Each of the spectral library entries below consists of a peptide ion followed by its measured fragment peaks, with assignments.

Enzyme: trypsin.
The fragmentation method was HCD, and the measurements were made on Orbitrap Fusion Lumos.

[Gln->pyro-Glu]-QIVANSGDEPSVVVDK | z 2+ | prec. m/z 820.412
> 136.075/76
> 147.112/73 (y1)
> 169.133/41
> 175.118/178
> 178.259/999
> 183.148/80
> 185.128/47
> 186.087/41
> 197.127/70 (a2)
> 200.138/42
> 201.086/63
> 201.122/70
> 202.081/59
> 212.102/42
> 213.122/45
> 215.138/169
> 226.117/60
> 228.170/46
> 229.117/87
> 230.112/60
> 240.134/49
> 243.133/70
> 244.128/55 (y2-H2O)
> 244.164/49
> 262.138/132 (y2)
> 266.149/45 (int PSV-H2O)
> 284.159/42 (int PSV)
> 285.155/58 (int VAN)
> 296.196/59 (a3)
> 314.170/41 (int VVD)
> 324.191/245 (b3)
> 339.202/44
> 357.212/69
> 361.206/149 (y3)
> 395.227/54 (b4)
> 418.202/56
> 460.274/166 (y4)
> 498.265/70
> 547.244/104
> 578.291/42 (b6-H2O)
> 646.311/122
> 699.370/71
> 743.425/200 (y7)
> 759.396/478
> 858.463/230
> 861.421/62
> 872.466/72 (y8)
> 893.919/65
> 907.453/71
> 925.468/74
> 929.448/43
> 957.471/47
> 987.495/46 (y9)
> 990.500/60
> 995.523/189
> 1006.529/50
> 1013.516/41
> 1044.515/137 (y10)
> 1096.567/168
> 1103.526/41
> 1131.545/147 (y11)
> 1209.649/70
> 1245.590/63 (y12)
> 1250.582/48
Confidence in the match: 99%

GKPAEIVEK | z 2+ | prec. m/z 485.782
> 101.071/36
> 102.055/40 (immonium E)
> 110.071/52
> 120.080/44
> 129.065/18
> 129.102/999 (y1-H2O)
> 130.086/58 (y1-NH3)
> 136.061/24
> 136.075/40
> 139.086/34
> 141.102/87
> 147.112/106 (y1)
> 165.102/19
> 169.097/141 (b2-NH3)
> 175.118/48
> 183.112/24
> 186.123/262 (b2)
> 187.107/20
> 201.123/18
> 203.102/19
> 204.134/17
> 215.138/22
> 222.123/46
> 223.107/20
> 225.123/22
> 227.102/20
> 229.117/110
> 240.133/232
> 242.149/42
> 243.133/26
> 244.128/29
> 244.165/35
> 245.112/253
> 247.128/22
> 251.150/18
> 258.107/20
> 258.144/42 (y2-H2O)
> 274.187/17
> 276.154/59 (y2)
> 298.139/180 (int PAE)
> 314.170/24 (int AEI)
> 323.170/19
> 338.181/26
> 339.201/21 (b7-H2O++)
> 351.165/124
> 369.176/209
> 373.170/34
> 375.223/95 (y3)
> 383.228/64
> 387.187/25
> 393.222/336 (y7++)
> 397.207/17
> 411.222/230 (int PAEI)
> 440.248/34
> 468.244/48
> 482.295/31
> 488.306/53 (y4)
> 510.290/101 (int PAEIV)
> 526.248/22
> 582.034/20
> 617.348/81 (y5)
> 639.332/63 (int PAEIVE)
> 688.385/125 (y6)
> 785.436/591 (y7)
Confidence in the match: 99%

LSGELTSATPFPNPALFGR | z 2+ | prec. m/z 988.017
> 159.092/44
> 169.097/26 (int PA)
> 173.128/45 (a2)
> 175.119/68 (y1)
> 177.112/33
> 178.260/999
> 185.092/28
> 185.165/35
> 186.087/25
> 187.071/60 (int GE)
> 197.128/36 (int LT-H2O)
> 201.123/67 (b2)
> 212.103/50 (int PN)
> 213.087/25
> 215.139/44 (int LT)
> 226.155/25
> 228.098/25
> 228.133/27
> 232.140/82 (y2)
> 233.128/74
> 240.134/51 (b3-H2O)
> 243.133/51 (int EL)
> 258.144/42 (b3)
> 261.123/48
> 274.103/141 (int SGE)
> 276.192/30
> 280.165/32
> 297.154/35
> 300.155/44 (int GEL)
> 331.176/27
> 341.183/35
> 342.165/39
> 355.198/48
> 359.192/61 (a4)
> 369.177/60 (b4-H2O)
> 379.209/106 (y3)
> 380.192/31 (int PNPA)
> 387.188/157 (b4)
> 389.182/59
> 452.215/25
> 470.224/87
> 488.235/41
> 492.293/34 (y4)
> 500.279/28
> 527.250/30
> 589.177/25
> 624.308/25
> 628.295/48
> 640.340/29 (int PNPALF)
> 660.383/143 (y6)
> 777.386/30
> 842.427/26 (b9-H2O)
> 854.449/25 (y8-NH3)
> 871.479/238 (y8)
> 1018.546/38 (y9)
> 1107.541/28
> 1115.600/998 (y10)
> 1172.620/82
> 1216.647/312 (y11)
> 1287.683/150 (y12)
> 1356.710/34 (y13-H2O)
> 1374.714/270 (y13)
> 1475.764/164 (y14)
> 1588.849/32 (y15)
Confidence in the match: 99%

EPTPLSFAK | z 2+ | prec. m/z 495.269
> 102.054/101 (a1)
> 110.071/204
> 115.086/125
> 120.080/871 (immonium F)
> 127.086/90
> 129.102/558 (y1-H2O)
> 130.064/107
> 130.086/191 (y1-NH3)
> 133.042/97
> 134.993/260
> 136.075/409
> 141.102/157
> 143.117/248
> 147.043/86
> 147.112/348 (y1)
> 155.081/101
> 165.101/99
> 169.096/218
> 171.112/178
> 173.128/271
> 175.118/257
> 178.259/300
> 181.096/294
> 183.148/327 (int PL-CO)
> 185.164/92
> 187.107/88
> 197.128/81
> 199.107/137 (a2)
> 199.180/292
> 200.139/123 (y2-H2O)
> 201.123/169 (y2-NH3)
> 204.134/116
> 207.112/134 (int SF-CO)
> 209.091/379 (b2-H2O)
> 211.143/128 (int PL)
> 215.092/117
> 215.138/133
> 218.149/214 (y2)
> 226.118/108
> 227.174/122
> 233.164/180
> 235.107/125 (int SF)
> 236.091/93
> 244.165/85
> 261.157/90
> 268.164/95
> 272.175/146
> 298.175/106 (int PLS)
> 310.139/106 (b3-H2O)
> 319.160/80
> 331.696/657 (y6++)
> 365.217/182 (y3)
> 416.731/132
> 452.249/574 (y4)
> 521.271/181
> 534.300/118
> 565.333/315 (y5)
> 662.385/999 (y6)
> 664.364/118
> 690.322/265
> 735.402/112
> 762.401/116
> 763.428/231 (y7)
> 800.456/98
Confidence in the match: 99%

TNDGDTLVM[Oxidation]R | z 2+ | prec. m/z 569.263
> 110.071/177
> 115.086/78
> 120.080/123
> 129.065/114
> 129.101/520
> 130.085/96
> 136.075/232
> 143.081/72
> 147.112/185
> 159.091/135
> 169.096/98
> 171.076/116
> 173.128/67
> 175.118/284 (y1)
> 178.244/88
> 178.262/999
> 178.268/103
> 181.060/66
> 188.102/57 (a2)
> 197.127/67
> 198.086/58 (b2-H2O)
> 199.070/59 (b2-NH3)
> 201.122/149
> 204.085/83
> 213.086/58
> 213.122/174
> 215.138/135
> 216.097/220 (b2)
> 222.941/101
> 226.117/73
> 226.154/80
> 230.076/80
> 243.132/67
> 244.128/74
> 244.164/271
> 265.117/69
> 278.149/70
> 296.923/106
> 314.096/58 (b3-NH3)
> 322.152/86 (y2)
> 355.161/65
> 357.222/84 (y3-CH4SO)
> 407.191/147
> 421.220/126 (y3)
> 466.227/60
> 470.305/97 (y4-CH4SO)
> 521.268/197
> 533.270/57
> 534.304/96 (y4)
> 551.281/112
> 571.353/174 (y5-CH4SO)
> 635.351/193 (y5)
> 686.379/88 (y6-CH4SO)
> 717.339/119
> 732.364/76 (y6-H2O)
> 739.239/77
> 743.401/206 (y7-CH4SO)
> 750.378/71 (y6)
> 807.399/143 (y7)
> 852.321/61
> 858.428/294 (y8-CH4SO)
> 893.438/76
> 922.424/204 (y8)
> 951.389/60
Confidence in the match: 99%

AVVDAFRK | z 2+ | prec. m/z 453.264
> 101.071/45
> 102.055/40
> 110.071/87
> 112.087/21 (immonium R-NH3)
> 120.081/186 (immonium F)
> 129.102/334 (y1-H2O)
> 130.065/20
> 130.086/56 (y1-NH3)
> 136.076/163
> 141.102/41
> 143.118/999 (a2)
> 147.077/23
> 147.113/76 (y1)
> 148.325/27
> 148.331/27
> 148.343/93
> 148.350/34
> 148.355/35
> 148.361/21
> 158.092/25
> 159.077/20 (int DA-CO)
> 159.113/29
> 169.097/110
> 171.113/431 (b2)
> 171.149/73
> 173.128/30
> 175.119/143
> 178.262/33
> 183.113/41
> 185.165/23
> 186.124/21
> 187.071/24 (int DA)
> 187.108/78 (int VD-CO)
> 187.144/22
> 197.129/24
> 200.140/34
> 201.123/43
> 215.103/109 (int VD)
> 215.139/23
> 226.119/60
> 229.118/20
> 235.108/104
> 243.098/27
> 244.129/30
> 244.166/20
> 246.156/21
> 251.166/45
> 322.186/25
> 365.221/55
> 368.211/70 (y6++)
> 380.202/21
> 393.224/75
> 408.714/44
> 450.282/39 (y3)
> 508.251/92
> 521.319/245 (y4)
> 574.330/54
> 607.319/107
> 636.346/362 (y5)
> 703.373/26
> 705.392/28
> 735.414/425 (y6)
> 759.396/20
> 816.420/61
Confidence in the match: 98%